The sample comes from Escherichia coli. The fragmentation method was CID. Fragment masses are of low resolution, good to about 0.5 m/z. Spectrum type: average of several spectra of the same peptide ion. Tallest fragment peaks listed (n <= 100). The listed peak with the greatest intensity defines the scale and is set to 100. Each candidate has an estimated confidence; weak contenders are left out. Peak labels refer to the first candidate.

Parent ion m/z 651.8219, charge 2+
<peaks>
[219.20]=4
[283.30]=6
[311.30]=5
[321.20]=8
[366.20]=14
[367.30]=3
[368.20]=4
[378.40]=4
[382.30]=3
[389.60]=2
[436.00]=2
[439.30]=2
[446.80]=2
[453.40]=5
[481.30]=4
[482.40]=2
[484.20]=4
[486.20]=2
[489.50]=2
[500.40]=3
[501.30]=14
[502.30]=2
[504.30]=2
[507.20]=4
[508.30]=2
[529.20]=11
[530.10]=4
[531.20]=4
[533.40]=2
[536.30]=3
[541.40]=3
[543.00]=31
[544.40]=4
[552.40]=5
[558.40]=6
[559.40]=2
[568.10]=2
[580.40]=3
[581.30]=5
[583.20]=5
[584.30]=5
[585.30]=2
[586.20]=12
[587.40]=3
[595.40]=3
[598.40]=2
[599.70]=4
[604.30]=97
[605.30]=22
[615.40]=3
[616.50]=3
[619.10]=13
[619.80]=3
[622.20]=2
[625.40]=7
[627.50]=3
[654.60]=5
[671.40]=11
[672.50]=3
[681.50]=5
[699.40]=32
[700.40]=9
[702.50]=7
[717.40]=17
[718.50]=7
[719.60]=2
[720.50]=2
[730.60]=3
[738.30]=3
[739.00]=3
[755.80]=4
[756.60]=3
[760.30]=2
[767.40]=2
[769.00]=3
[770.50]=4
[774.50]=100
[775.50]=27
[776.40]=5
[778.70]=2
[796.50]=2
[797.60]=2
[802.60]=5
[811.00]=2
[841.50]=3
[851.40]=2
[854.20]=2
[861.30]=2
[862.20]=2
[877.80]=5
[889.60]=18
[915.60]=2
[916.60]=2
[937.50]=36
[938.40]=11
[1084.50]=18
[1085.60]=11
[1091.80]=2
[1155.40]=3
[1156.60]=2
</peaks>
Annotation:
507.20  y5
604.30  y6
717.40  y7
774.50  y8
937.50  y9
1084.50  y10
543.00  y10++
219.20  b2
366.20  b3
529.20  b4
586.20  b5
699.40  b6
796.50  b7
501.30  a4
671.40  a6
367.30  b3 iso1
530.10  b4 iso1
605.30  y6 iso1
718.50  y7 iso1
775.50  y8 iso1
938.40  y9 iso1
1085.60  y10 iso1
Possible peptides: {"FAFYGLPESSGK": 0.99}
PTMs: none; Formula: C62H87N13O18; Theoretical neutral mass: 1301.6292 Da; Share of listed intensity explained: 64%; From protein: Xylose operon regulatory protein (xylR, P0ACI3)